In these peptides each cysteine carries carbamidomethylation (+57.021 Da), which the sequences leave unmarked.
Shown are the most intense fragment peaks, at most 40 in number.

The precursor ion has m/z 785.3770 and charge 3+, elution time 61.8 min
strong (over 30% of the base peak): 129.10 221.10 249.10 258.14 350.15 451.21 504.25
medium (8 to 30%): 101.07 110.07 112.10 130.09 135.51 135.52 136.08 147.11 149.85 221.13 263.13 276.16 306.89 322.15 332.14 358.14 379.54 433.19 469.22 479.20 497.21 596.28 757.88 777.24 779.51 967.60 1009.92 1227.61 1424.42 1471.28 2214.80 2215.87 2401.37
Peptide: [Gln->pyro-Glu]-QHTFVETESVRYVYQPMEK
Est. probability: 90%
Modified residues: cyclisation to pyroglutamate on the N-terminus
Elemental formula: C106H156N26O33S
Calculated mass: 2353.1049 Da
Stretches of unproven order: Q1-H2, E6-Q15, P16-M17
Fragment matches:
| m/z | ion |
|---|---|
| 101.07 | imm. Q |
| 110.07 | imm. H |
| 129.10 | y1-18 |
| 130.09 | y1-17 |
| 136.08 | imm. Y |
| 147.11 | y1 |
| 221.10 | a2 |
| 249.10 | b2 |
| 258.14 | y2-18 |
| 276.16 | y2 |
| 322.15 | a3 |
| 332.14 | b3-18 |
| 350.15 | b3 |
| 358.14 | internal-PME |
| 469.22 | a4 |
| 479.20 | b4-18 |
| 497.21 | b4 |
| 504.25 | y4 |
| 596.28 | b5 |

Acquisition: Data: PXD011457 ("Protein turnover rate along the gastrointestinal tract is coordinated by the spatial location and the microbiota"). The sample was taken from Mus musculus. Digestion of the proteins employed trypsin. The method of fragmentation was HCD.